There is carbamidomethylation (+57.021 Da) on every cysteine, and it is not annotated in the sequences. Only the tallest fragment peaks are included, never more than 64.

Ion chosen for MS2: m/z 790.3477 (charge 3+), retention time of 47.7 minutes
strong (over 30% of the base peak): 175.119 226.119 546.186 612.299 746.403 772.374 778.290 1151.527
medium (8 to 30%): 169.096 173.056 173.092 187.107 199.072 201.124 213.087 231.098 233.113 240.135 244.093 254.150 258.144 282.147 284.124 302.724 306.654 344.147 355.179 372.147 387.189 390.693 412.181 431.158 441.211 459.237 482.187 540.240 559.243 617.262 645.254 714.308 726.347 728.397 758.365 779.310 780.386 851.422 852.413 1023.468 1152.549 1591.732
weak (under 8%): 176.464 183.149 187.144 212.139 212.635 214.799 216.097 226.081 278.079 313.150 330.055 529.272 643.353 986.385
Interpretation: KEEPQPAAGDQPQSQPGEM[Oxidation]DVD (good)
Modifications: oxidation on M19
Calculated mass: 2368.0125 Da
Mass error: +3.7 ppm
Backbone bonds with an ion: 10 of 21
Precursor neutral mass: 2368.021 Da
Order not shown by the fragments: K1-E2, P4-Q5, G9-D10, P12-Q15, P16-D20, V21-D22
Annotation: int PGEM[Oxidation]D 546.19 | b5 612.30 | b11 1151.53 | y7 778.29 | int QPQS 441.21 | b8 851.42 | b7 780.39 | b3 387.19 | int QPGE 412.18 | int PGEM[Oxidation] 431.16 | b15 1591.73 | b10 1023.47 | int PAAGDQ 540.24 | int AGD 244.09 | int PGE 284.12 | b6++ 355.18 | y2 233.11 | b2 258.14 | b2-H2O 240.14 | b5++ 306.65 | int AGDQ 372.15 | int PGEM[Oxidation]DV 645.25 | b7++ 390.69 | int PQS 313.15

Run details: The study's record names Caenorhabditis elegans and Homo sapiens. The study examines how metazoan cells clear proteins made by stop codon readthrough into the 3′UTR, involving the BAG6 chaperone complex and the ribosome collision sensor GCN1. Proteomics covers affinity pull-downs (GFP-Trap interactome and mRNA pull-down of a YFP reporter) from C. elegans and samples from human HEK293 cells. The enzyme used for digestion was trypsin. Acquired on Q Exactive HF with HCD.